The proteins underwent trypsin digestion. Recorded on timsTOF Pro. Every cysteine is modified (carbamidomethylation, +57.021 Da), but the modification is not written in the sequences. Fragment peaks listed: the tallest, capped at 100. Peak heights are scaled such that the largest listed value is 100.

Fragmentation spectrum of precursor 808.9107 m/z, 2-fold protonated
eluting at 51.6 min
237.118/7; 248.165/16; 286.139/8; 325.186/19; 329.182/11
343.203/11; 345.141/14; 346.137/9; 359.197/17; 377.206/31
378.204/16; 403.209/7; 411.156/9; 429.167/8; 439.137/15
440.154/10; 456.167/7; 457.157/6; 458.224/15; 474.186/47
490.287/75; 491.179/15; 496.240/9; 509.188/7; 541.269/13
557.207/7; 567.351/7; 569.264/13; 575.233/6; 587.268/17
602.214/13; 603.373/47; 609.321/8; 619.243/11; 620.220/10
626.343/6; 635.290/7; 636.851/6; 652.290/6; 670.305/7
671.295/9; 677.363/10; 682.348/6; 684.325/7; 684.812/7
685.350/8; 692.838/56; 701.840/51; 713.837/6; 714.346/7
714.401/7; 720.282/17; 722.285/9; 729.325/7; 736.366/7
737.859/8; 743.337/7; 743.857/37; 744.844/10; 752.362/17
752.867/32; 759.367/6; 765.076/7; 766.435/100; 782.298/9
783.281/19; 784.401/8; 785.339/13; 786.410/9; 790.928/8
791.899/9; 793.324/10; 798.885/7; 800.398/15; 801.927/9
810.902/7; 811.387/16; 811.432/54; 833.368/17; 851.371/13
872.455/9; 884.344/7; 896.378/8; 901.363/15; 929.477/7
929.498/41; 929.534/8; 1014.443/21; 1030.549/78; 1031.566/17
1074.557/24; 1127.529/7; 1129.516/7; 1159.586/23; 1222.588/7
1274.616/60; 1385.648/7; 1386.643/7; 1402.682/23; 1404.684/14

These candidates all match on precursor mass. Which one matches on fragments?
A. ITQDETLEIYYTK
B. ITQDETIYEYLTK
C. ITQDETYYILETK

C.

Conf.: 99%
Identified fragments: b3-H2O+ 325.186 | b3+ 343.203 | internal-TQD 345.141 | y3-H2O+ 359.197 | y3+ 377.206 | b4+ 458.224 | internal-TQDE 474.186 | y4+ 490.287 | internal-DETY 509.188 | internal-TYYI 541.269 | b5-H2O+ 569.264 | b5+ 587.268 | y5+ 603.373 | b6-H2O+ 670.305 | b6-NH3+ 671.295 | y11-H2O++ 692.838 | y11++ 701.840 | y12-NH3++ 743.857 | y12++ 752.362 | y6+ 766.435 | prec-NH3++ 800.398 | b7-H2O+ 833.368 | b7+ 851.371 | y7+ 929.498 | b8+ 1014.443 | y8+ 1030.549 | b9+ 1127.529 | y9+ 1159.586 | b10-H2O+ 1222.588 | y10+ 1274.616 | y11-NH3+ 1385.648 | y11-NH3+ 13C 1386.643 | y11+ 1402.682